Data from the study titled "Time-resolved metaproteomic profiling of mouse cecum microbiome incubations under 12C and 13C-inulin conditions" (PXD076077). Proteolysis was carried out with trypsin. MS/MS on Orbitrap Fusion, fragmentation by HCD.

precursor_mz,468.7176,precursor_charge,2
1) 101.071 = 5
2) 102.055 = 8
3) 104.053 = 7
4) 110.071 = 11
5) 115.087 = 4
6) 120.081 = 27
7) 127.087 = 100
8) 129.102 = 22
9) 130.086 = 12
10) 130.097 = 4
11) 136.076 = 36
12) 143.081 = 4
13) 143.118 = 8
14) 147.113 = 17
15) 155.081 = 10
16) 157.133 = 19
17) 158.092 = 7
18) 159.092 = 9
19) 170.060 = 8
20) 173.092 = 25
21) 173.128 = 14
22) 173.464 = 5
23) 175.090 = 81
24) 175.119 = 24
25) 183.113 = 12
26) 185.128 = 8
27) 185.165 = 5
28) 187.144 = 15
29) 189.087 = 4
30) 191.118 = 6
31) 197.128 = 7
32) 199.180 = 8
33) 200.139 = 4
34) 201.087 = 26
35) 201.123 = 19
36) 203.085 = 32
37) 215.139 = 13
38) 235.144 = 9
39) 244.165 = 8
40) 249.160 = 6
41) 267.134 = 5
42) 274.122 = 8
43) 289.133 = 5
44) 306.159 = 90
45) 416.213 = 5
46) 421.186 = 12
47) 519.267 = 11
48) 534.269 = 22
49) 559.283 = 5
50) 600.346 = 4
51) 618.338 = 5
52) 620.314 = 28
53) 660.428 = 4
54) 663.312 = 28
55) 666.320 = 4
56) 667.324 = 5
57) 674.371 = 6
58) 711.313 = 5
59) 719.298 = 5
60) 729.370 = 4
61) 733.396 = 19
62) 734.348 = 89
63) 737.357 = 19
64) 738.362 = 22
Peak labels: 175.12 = y1 +R; 306.16 = y2 +M; 421.19 = y3 +D; 534.27 = y4 +I; 663.31 = y5 +E; 734.35 = y6 +A; 203.09 = b2 +AM; 274.12 = b3 +A; 158.09 = y1-NH3; 289.13 = y2-NH3; 175.09 = a2; 102.06 = immonium E; 104.05 = immonium M
What it could be:
1. AMAEIDMR | very high, 99%
Molecular formula: C37H65N11O13S2
Share of listed intensity explained: 39%
Cleavages seen: 6 of 7
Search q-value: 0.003
Measured neutral mass: 935.421 Da
Order not shown by the fragments: A1-M2